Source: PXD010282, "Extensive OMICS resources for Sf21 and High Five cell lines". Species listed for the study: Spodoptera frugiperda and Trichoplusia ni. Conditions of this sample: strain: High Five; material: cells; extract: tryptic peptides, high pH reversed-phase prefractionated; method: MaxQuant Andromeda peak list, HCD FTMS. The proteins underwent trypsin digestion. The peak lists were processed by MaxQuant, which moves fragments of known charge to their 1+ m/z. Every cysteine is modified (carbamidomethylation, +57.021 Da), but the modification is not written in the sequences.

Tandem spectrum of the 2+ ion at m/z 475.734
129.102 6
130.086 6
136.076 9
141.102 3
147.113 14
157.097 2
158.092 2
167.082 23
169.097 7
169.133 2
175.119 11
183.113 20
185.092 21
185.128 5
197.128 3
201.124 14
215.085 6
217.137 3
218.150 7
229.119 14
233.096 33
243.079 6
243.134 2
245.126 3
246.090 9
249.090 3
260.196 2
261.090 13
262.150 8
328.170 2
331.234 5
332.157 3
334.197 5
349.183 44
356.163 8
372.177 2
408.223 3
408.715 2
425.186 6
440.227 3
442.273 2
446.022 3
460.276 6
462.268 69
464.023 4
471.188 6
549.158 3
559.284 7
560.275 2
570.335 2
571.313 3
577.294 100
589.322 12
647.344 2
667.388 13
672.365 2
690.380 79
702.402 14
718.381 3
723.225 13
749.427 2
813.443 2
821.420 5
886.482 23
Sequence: EMLDLSSR (confidence 99%)
Mods: none | Chemical formula: C38H67N11O15S | Theoretical neutral mass: 949.4539 Da | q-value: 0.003 | Protein match: FGFR1 oncogene partner 2 homolog (LOC113508505, A0A7E5X2F0) | Position in protein: 176-183 | Species: Trichoplusia ni | Observed mass: 949.453 Da
Fragment annotation:
129.102 6 none
130.086 6 none
136.076 9 none
141.102 3 none
147.113 14 none
157.097 2 none
158.092 2 y1-17
167.082 23 none
169.097 7 none
169.133 2 none
175.119 11 y1
183.113 20 LS-18 internal
185.092 21 none
185.128 5 none
197.128 3 none
201.124 14 LS internal
215.085 6 none
217.137 3 none
218.150 7 none
229.119 14 LD internal
233.096 33 a2
243.079 6 b2-18
243.134 2 none
245.126 3 y2-17
246.090 9 none
249.090 3 none
260.196 2 none
261.090 13 b2
262.150 8 y2
328.170 2 none
331.234 5 none
332.157 3 y3-17
334.197 5 none
349.183 44 y3
356.163 8 b3-18
372.177 2 none
408.223 3 none
408.715 2 none
425.186 6 none
440.227 3 none
442.273 2 none
446.022 3 none
460.276 6 none
462.268 69 y4
464.023 4 none
471.188 6 b4-18
549.158 3 none
559.284 7 y5-18
560.275 2 none
570.335 2 none
571.313 3 none
577.294 100 y5
589.322 12 none
647.344 2 none
667.388 13 none
672.365 2 y6-18
690.380 79 y6
702.402 14 none
718.381 3 none
723.225 13 none
749.427 2 none
813.443 2 none
821.420 5 y7
886.482 23 none